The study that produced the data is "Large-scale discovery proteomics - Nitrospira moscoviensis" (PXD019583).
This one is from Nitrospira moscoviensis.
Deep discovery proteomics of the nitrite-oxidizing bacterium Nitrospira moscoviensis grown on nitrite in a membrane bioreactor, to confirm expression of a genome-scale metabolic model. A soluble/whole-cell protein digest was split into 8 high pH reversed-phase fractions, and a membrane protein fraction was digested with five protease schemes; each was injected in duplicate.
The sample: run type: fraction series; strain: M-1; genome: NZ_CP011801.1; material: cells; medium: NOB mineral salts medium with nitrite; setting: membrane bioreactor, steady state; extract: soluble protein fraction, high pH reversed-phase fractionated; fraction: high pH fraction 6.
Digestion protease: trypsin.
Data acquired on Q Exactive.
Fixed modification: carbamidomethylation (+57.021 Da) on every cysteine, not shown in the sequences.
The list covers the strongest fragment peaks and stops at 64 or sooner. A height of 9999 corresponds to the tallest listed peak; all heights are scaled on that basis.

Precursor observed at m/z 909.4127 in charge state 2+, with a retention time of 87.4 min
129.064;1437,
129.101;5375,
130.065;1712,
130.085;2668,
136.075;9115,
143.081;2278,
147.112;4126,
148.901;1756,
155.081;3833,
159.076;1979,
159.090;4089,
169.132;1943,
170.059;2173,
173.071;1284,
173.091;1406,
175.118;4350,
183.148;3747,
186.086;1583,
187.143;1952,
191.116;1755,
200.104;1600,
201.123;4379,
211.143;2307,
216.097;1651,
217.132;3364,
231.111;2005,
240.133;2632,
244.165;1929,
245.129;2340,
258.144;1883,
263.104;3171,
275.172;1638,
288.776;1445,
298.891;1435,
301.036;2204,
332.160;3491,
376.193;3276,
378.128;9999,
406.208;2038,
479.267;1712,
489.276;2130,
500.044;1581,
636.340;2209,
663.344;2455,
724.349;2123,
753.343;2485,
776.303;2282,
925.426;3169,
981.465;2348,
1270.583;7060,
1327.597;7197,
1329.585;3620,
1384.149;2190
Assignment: FDDIGPFTCEFISNR
How sure: strong
Calculated mass: 1816.8090 Da
Mass error: +1.0 ppm
Intensity explained: 28%
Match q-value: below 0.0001
Protein match: Putative isocitrate dehydrogenase (NADP) (NITMOv2_2966, A0A0K2GEJ0)
Neutral mass: 1816.811 Da
Order not fixed by the main ion series: F1-D2, P6-T8, C9-E10, S13-N14
Fragment annotation: 175.12 -> y1, 263.10 -> b2, 376.19 -> y3, 378.13 -> b3, 489.28 -> y4, 636.34 -> y5, 925.43 -> y7, 1270.58 -> y10, 1327.60 -> y11